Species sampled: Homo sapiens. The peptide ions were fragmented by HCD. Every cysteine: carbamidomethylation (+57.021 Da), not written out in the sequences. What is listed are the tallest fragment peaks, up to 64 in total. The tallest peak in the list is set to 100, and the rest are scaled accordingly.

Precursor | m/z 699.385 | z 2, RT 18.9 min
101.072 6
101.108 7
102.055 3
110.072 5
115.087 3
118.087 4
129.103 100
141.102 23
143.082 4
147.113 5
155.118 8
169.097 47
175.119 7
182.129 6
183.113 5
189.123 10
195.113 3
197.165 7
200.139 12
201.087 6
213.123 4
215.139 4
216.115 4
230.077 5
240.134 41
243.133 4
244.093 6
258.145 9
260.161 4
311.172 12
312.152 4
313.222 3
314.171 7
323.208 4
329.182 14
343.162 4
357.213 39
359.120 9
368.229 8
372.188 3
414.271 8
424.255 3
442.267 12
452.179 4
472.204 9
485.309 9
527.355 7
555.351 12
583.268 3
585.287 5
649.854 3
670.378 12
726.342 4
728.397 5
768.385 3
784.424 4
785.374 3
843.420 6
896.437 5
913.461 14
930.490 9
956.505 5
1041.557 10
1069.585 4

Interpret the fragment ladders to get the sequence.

Neutral precursor mass: 1396.755 Da, from m/z 699.385 at charge 2+.

Here is the y series, read from the C-terminus and starting from water plus a proton (19.018):
y1 118.087: +99.069 = V
y2 189.123: +71.036 = A
y3 260.161: +71.038 = A
y4 357.213: +97.052 = P
y5 485.309: +128.096 = K
y7 728.397: +243.088 = a gap consistent with D + Q, or E + N, or G + W
y8 843.420: +115.023 = D
y9 956.505: +113.085 = L/I
y10 1069.585: +113.080 = L/I
The last y ion falls 328.18 short of MH+, which corresponds to residues not identified by this step

b fragments, read from the N-terminus, starting with one proton (1.007):
b2 200.139: +199.132 = a gap consistent with A + K
b3 329.182: +129.043 = E
b4 442.267: +113.085 = L/I
b5 555.351: +113.084 = L/I
b6 670.378: +115.027 = D
b7 784.424: +114.046 = N
b8 913.461: +129.037 = E
b9 1041.557: +128.096 = K

These steps get as far as [199.132 Da]ELLDNEKPAAV, leaving the gaps open. L stands for leucine or isoleucine, which have the same mass.

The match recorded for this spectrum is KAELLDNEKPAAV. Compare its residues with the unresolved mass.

199.132 Da is KA, whose residues add up to 199.132.
Total: 1396.756 Da calculated, 1396.755 Da from the precursor.

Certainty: high, 99%
Ion assignments: {"a1": 101.108, "immonium E": 102.055, "y1": 118.087, "b2-H2O": 182.129, "b2-NH3": 183.113, "y2": 189.123, "b2": 200.139, "int(PAA)": 240.134, "y3": 260.161, "b3-H2O": 311.172, "b3-NH3": 312.152, "int(AEL)": 314.171, "b3": 329.182, "int(LDN)": 343.162, "y4": 357.213, "int(DNE)": 359.120, "int(KPAA)": 368.229, "int(NEK)": 372.188, "a4": 414.271, "b4-H2O": 424.255, "b4": 442.267, "int(LDNE)": 472.204, "y5": 485.309, "a5": 527.355, "b5": 555.351, "b6": 670.378, "y7": 728.397, "b7": 784.424, "y8": 843.420, "b8-NH3": 896.437, "b8": 913.461, "y9": 956.505, "b9": 1041.557, "y10": 1069.585}